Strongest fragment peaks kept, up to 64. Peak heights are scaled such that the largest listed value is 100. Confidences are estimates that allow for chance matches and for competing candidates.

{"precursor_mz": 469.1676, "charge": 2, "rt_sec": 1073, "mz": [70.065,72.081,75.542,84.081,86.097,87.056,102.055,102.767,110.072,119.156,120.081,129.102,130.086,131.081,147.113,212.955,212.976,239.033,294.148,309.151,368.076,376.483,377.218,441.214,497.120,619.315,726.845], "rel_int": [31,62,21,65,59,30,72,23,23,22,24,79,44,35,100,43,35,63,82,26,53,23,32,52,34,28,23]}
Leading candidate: SC(+47.98)EEFM(+15.99)K
Confidence: 90%
Modifications: trioxidation on C2 and oxidation on M6
Precursor mass error: +0.2 ppm
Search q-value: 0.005
Precursor neutral mass: 936.321 Da
Stretches of unproven order: S1-C2
Peak identities:
* 84.081 = immonium K-17
* 102.055 = immonium E
* 120.081 = immonium F
* 129.102 = y1-18
* 130.086 = y1-17
* 147.113 = y1
* 239.033 = b2
* 294.148 = y2
* 368.076 = b3
* 377.218 = y3-64
* 441.214 = y3
* 497.120 = b4

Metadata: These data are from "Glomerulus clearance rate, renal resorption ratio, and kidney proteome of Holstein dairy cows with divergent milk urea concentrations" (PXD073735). Sample organism: Bos taurus. Experimental condition: strain: German Holstein; material: kidney cortex and medulla; medium: total mixed ration, 15% crude protein. The peptides result from digestion with trypsin. Run on Q Exactive HF.